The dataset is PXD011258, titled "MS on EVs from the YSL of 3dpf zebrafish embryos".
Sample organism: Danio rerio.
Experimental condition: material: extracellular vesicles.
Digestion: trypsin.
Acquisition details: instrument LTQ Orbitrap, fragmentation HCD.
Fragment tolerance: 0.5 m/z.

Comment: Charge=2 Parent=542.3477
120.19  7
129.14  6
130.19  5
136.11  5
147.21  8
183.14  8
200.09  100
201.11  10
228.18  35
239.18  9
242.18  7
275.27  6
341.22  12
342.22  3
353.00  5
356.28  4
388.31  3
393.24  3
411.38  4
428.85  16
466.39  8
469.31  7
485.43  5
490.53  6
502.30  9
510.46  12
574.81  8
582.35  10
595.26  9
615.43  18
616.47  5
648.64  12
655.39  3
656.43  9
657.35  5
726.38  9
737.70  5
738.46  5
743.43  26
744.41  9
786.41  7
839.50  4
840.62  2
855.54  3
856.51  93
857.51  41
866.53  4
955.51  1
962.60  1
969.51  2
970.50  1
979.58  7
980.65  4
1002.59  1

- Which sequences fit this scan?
  NILQLNLKK (confidence 99%)

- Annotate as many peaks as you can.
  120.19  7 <unassigned>
129.14  6 <y1-H2O>
130.19  5 <unassigned>
136.11  5 <unassigned>
147.21  8 <y1>
183.14  8 <unassigned>
200.09  100 <a2>
201.11  10 <unassigned>
228.18  35 <b2>
239.18  9 <unassigned>
242.18  7 <unassigned>
275.27  6 <y2>
341.22  12 <b3>
342.22  3 <unassigned>
353.00  5 <unassigned>
356.28  4 <unassigned>
388.31  3 <y3>
393.24  3 <unassigned>
411.38  4 <unassigned>
428.85  16 <y7++>
466.39  8 <unassigned>
469.31  7 <b4>
485.43  5 <unassigned>
490.53  6 <unassigned>
502.30  9 <y4>
510.46  12 <unassigned>
574.81  8 <unassigned>
582.35  10 <b5>
595.26  9 <unassigned>
615.43  18 <y5>
616.47  5 <y5 isotope>
648.64  12 <unassigned>
655.39  3 <unassigned>
656.43  9 <unassigned>
657.35  5 <unassigned>
726.38  9 <y6-NH3>
737.70  5 <unassigned>
738.46  5 <unassigned>
743.43  26 <y6>
744.41  9 <y6 isotope>
786.41  7 <unassigned>
839.50  4 <y7-NH3>
840.62  2 <y7-NH3 isotope>
855.54  3 <unassigned>
856.51  93 <y7>
857.51  41 <y7 isotope>
866.53  4 <unassigned>
955.51  1 <unassigned>
962.60  1 <unassigned>
969.51  2 <unassigned>
970.50  1 <unassigned>
979.58  7 <unassigned>
980.65  4 <unassigned>
1002.59  1 <unassigned>

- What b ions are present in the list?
  b2, b3, b4 and b5.